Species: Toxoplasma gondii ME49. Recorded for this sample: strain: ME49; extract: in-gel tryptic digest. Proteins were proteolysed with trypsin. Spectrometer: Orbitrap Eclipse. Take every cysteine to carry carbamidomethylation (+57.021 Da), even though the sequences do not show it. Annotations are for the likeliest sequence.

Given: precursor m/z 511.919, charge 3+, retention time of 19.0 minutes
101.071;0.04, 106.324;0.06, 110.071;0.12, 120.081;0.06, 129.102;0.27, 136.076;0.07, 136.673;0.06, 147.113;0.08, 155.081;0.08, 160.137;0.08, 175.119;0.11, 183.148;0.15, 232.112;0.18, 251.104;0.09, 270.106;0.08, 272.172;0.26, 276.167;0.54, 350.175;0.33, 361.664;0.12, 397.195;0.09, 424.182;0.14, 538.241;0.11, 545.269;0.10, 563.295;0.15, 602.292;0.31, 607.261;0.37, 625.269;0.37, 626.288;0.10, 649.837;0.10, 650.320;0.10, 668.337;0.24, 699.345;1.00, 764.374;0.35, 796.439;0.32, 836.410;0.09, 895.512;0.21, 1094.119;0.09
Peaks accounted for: 699.345 (y7+), 276.167 (y2+), 607.261 (b7-H2O+), 625.269 (b7+), 350.175 (y7++), 602.292 (y6+), 424.182 (PGGPD internal), 361.664 (b8++), 110.071 (imm. H), 175.119 (y1+), 538.241 (b6+), 545.269 (y5+), 270.106 (GPD internal), 155.081 (PG internal), 101.071 (imm. Q)
Hits:
1. GHQGSASPIPGGPDTR | 99%
Modified residues: none
Chemical formula: C63H100N22O23
Calculated monoisotopic mass: 1532.7332 Da
Intensity explained: 54%
Bonds covered: 8 of 15
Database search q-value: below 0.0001
Protein: RNA recognition motif-containing protein (TGME49_320100, A0A125YP27)
Protein positions: 1184-1199
Protein's organism: Toxoplasma gondii